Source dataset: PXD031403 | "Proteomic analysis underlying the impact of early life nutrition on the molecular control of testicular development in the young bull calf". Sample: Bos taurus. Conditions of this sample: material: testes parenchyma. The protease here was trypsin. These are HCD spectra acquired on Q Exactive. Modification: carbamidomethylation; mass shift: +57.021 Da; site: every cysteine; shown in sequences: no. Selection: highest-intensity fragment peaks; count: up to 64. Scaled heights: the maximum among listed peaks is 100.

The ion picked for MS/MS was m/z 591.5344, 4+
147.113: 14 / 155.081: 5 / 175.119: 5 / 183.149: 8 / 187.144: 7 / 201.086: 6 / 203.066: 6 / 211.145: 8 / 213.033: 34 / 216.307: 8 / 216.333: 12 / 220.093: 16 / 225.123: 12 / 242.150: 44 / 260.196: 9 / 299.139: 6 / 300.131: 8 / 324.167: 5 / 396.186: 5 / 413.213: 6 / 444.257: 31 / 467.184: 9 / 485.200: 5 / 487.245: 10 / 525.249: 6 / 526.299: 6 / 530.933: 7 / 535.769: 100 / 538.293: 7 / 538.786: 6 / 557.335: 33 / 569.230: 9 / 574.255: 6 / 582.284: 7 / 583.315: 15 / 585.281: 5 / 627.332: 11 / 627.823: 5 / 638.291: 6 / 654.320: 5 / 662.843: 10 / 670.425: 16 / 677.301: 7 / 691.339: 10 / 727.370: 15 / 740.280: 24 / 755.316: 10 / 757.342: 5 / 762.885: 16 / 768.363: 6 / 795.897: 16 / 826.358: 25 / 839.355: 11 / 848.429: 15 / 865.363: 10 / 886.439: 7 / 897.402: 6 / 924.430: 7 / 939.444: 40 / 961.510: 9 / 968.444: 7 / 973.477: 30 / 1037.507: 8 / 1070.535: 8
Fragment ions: 147.11: y1, 260.20: y2, 557.34: y5, 627.33: y11 2+, 662.84: y12 2+, 727.37: y13 2+, 762.89: y14 2+, 324.17: b3, 740.28: b7, 839.36: b8
Peptide: SHVEDGDVAEAPRAEQDPAELK
Confidence: 90%
PTMs: none
Elemental formula: C98H155N29O39
Theoretical neutral mass: 2362.1037 Da
Mass error: +2.0 ppm
Intensity explained: 18%
Bond coverage: 9 of 21
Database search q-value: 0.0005
Source protein: Ribosome binding protein 1 (RRBP1, F1MDC1)
Position in protein: 1412-1433
Neutral mass: 2362.108 Da
Residues the ladder does not order: S1-V3, E4-D7, P12-D17, P18-E20